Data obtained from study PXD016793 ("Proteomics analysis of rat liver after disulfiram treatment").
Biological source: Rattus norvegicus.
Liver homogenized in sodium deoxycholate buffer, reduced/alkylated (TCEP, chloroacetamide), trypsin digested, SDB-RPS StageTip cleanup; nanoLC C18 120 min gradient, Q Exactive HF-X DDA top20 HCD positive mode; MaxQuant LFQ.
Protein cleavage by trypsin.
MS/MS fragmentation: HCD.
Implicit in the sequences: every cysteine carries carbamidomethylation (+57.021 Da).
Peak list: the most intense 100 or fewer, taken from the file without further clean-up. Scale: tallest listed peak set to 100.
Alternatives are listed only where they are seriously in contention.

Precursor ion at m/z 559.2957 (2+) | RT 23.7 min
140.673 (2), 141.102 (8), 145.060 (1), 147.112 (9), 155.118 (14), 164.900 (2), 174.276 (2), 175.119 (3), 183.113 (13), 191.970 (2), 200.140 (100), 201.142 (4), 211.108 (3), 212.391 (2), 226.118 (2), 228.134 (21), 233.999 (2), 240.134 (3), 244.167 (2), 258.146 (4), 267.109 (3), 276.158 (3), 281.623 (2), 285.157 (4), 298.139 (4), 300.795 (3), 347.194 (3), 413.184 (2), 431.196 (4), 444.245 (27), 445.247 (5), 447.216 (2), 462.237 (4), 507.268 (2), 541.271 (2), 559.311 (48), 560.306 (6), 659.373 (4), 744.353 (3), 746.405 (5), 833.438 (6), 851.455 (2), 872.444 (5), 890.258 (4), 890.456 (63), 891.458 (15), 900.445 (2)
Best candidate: NIGSSSKPAEK
Estimated confidence: secure
Also possible: none found
Explained intensity: 66%
Backbone bonds with an ion: 8 of 10
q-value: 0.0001
Protein's organism: Rattus norvegicus
Precursor neutral mass: 1116.577 Da
Interpreted peaks: 200.140 -> a2+; 890.456 -> y9+; 444.245 -> y4+; 228.134 -> b2+; 891.458 -> y9+ isotope; 147.112 -> y1+; 833.438 -> y8+; 445.247 -> y4+ isotope; 746.405 -> y7+; 872.444 -> y9-H2O+; 258.146 -> y2-H2O+; 298.139 -> int. PAE; 659.373 -> y6+; 201.142 -> a2+ isotope; 285.157 -> b3+; 211.108 -> b2-NH3+; 276.158 -> y2+; 347.194 -> y3+; 145.060 -> int. GS